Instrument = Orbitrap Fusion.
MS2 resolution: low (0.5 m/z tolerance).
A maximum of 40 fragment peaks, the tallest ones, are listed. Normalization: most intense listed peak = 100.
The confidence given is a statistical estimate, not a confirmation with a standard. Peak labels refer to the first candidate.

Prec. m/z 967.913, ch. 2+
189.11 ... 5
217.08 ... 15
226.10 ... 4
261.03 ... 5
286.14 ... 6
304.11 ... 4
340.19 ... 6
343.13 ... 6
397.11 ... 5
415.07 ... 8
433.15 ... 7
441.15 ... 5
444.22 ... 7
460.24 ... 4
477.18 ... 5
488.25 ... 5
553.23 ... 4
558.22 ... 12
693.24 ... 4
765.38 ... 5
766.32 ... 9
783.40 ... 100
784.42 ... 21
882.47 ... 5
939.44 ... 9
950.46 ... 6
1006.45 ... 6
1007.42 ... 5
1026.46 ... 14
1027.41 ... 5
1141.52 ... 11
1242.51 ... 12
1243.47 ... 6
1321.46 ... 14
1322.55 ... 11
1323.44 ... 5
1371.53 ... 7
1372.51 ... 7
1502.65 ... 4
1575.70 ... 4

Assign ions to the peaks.
y3: 343.13
y4: 444.22
y5: 558.22
y7: 783.40
y8: 882.47
y9: 939.44
y10: 1026.46
y11: 1141.52
y12: 1242.51
y13: 1371.53
y14: 1502.65
b2: 217.08
b3: 304.11
b4: 433.15
b6: 693.24
y7-H2O: 765.38
b4-H2O: 415.07
b15-NH3: 1575.70
a2: 189.11
y7-NH3 or a7: 766.32
y7 M+1: 784.42
y10 M+1: 1027.41
y12 M+1: 1243.47
y13 M+1: 1372.51

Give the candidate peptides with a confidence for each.
SESEMETDSGVPQNTGMK[+8.0142]
P(correct): 99%

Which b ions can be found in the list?
b2, b3, b4 and b6.